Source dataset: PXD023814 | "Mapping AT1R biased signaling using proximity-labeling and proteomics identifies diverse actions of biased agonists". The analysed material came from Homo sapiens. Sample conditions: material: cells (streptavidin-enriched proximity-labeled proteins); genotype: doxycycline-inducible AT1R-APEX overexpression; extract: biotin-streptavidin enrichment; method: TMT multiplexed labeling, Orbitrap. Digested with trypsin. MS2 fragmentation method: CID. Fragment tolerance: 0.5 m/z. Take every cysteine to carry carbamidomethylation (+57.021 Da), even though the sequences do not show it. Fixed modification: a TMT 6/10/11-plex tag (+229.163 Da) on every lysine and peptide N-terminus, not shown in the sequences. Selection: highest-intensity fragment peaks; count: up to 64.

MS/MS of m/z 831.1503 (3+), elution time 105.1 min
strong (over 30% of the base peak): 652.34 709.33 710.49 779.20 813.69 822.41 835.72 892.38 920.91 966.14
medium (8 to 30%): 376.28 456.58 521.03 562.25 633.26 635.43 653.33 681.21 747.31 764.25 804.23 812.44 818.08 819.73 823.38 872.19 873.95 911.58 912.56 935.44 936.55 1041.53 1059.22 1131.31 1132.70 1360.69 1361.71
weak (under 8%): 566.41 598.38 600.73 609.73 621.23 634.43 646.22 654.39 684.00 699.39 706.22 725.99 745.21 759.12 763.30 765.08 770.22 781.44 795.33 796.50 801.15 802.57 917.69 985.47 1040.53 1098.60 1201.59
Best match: VGLVTIVECCPVLLGPPLLGR
Confidence in the match: 0.99
Mods: only the fixed ones | Chemical formula: C110[13C]4H196N27[15N]O29S2 | Theoretical neutral mass: 2490.4269 Da | Error: +0.9 ppm | Explained intensity: 57% | Bond coverage: 10 of 20 | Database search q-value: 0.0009 | Protein: Monocarboxylate transporter 1 (SLC16A1, P53985) | Taxon: Homo sapiens | Observed mass: 2490.429 Da
Explained peaks:
652.34 → y6+
709.33 → y7+
822.41 → y8+
935.44 → y9+
566.41 → y11++
646.22 → y12++
598.38 → b4+
699.39 → b5+
812.44 → b6+
1040.53 → b8+
1360.69 → b10+
779.20 → b12++
835.72 → b13++
892.38 → b14++
920.91 → b15++
681.21 → b10++ or b5-H2O+
911.58 → b7+ or b15-H2O++
653.33 → y6+ isotope
710.49 → y7+ isotope
823.38 → y8+ isotope
936.55 → y9+ isotope